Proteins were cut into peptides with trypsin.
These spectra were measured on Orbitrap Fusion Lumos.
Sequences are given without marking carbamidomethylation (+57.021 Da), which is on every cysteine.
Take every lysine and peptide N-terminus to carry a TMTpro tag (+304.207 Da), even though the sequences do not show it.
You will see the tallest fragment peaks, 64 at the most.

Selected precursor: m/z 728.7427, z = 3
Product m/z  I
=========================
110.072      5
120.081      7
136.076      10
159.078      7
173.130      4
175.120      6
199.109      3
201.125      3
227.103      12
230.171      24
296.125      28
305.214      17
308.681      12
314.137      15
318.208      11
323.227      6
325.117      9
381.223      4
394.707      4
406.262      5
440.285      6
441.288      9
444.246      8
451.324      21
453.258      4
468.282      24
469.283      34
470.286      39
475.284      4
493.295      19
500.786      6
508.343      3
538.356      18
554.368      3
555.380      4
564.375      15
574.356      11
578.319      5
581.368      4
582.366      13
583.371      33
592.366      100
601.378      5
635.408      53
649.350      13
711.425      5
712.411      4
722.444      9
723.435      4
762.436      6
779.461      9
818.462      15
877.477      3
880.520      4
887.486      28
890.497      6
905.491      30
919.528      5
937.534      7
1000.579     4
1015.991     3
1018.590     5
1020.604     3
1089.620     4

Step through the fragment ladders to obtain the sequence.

Given a precursor m/z of 728.7427 and a charge of 3+, the neutral mass equals 2183.206 Da.

y ions: C-terminus first, starting mass water plus a proton (19.018):
y1 451.324: +432.306 = K(+304.21)
y2 538.356: +87.032 = S
y3 635.408: +97.052 = P
y4 722.444: +87.036 = S
y5 779.461: +57.017 = G
y6 880.520: +101.059 = T
y7 937.534: +57.014 = G
Final y -> MH+: 1246.68 = an unresolved gap

Starting from a proton (1.007), the b series reads from the N-terminus:
b1 406.262: +405.255 = T with the terminal +304.21
b2 493.295: +87.033 = S
b3 592.366: +99.071 = V
b5 818.462: +226.096 = a gap, perhaps E + P
b6 905.491: +87.029 = S
b7 1018.590: +113.099 = L/I
b8 1089.620: +71.030 = A

Between the cleavages of b 1089.620 and y 937.534, by the precursor mass: 158.07 = a gap, perhaps A + S, or G + T

From these steps alone: TSV<226.096>SLA<158.07>GTGSPSK. Read L as L or I.

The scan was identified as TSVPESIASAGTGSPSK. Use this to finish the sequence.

PE weighs 226.095, for the gap of 226.096.
SA weighs 158.069, for the gap of 158.07.
The peptide's calculated mass is 2183.193 Da.

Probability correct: 99%
Fragment annotation: 159.078 (int(AS)), 173.130 (int(SI-28)), 199.109 (int(PE-28)), 201.125 (int(SI)), 227.103 (int(PE)), 296.125 (int(PES-18)), 305.214 (whole tag), 314.137 (int(PES)), 318.208 (y3^2), 406.262 (b1), 451.324 (y1), 475.284 (b2-18), 493.295 (b2), 538.356 (y2), 564.375 (a3), 574.356 (b3-18), 592.366 (b3), 635.408 (y3), 722.444 (y4), 762.436 (y5-17), 779.461 (y5), 818.462 (b5), 880.520 (y6), 887.486 (b6-18), 905.491 (b6), 919.528 (y7-18), 937.534 (y7), 1000.579 (b7-18), 1018.590 (b7), 1089.620 (b8)